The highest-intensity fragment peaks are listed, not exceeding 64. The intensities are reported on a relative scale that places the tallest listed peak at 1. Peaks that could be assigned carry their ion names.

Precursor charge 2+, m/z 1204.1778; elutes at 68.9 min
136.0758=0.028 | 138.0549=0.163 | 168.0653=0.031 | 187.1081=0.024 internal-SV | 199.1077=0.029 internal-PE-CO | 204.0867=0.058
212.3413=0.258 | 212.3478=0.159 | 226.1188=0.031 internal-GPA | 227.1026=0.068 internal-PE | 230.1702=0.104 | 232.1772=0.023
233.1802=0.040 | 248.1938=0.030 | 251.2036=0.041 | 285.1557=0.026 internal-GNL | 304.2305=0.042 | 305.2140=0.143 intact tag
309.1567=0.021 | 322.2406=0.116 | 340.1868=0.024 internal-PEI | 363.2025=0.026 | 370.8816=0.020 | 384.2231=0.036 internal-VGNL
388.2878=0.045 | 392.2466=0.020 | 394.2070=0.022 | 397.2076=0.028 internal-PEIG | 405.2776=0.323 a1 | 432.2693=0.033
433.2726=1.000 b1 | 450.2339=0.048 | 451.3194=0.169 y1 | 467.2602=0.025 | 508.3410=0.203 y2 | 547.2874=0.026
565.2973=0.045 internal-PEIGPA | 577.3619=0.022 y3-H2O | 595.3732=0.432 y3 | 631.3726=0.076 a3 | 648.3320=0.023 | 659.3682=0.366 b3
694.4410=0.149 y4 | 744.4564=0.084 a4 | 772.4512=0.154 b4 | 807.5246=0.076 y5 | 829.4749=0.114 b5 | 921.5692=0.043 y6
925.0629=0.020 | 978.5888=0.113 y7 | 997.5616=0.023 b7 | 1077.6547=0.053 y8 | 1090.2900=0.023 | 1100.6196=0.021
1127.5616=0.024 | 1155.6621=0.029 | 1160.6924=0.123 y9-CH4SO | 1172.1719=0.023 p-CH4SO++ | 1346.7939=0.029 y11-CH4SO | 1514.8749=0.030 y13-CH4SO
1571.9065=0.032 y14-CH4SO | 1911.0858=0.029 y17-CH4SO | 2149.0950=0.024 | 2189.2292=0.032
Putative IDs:
1) [TMTpro]-QPEIGPASVM[Oxidation]VGNLVSGK[TMTpro] - 0.99
Modifications: a TMTpro tag on the N-terminus, oxidation on M10 and a TMTpro tag on K18 | Matched intensity: 72% | From protein: Disco-interacting protein 2 homolog C (Dip2c, D3ZZB0) | Species: Rattus norvegicus | Observed mass: 2406.341 Da | Residues the ladder does not order: P2-E3, P6-A7, S8-M10

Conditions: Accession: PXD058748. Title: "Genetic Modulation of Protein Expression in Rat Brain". Organism(s): Rattus norvegicus. Sample conditions: material: whole brain. Digested with trypsin. The spectra come from Orbitrap Fusion, and fragmentation was by HCD.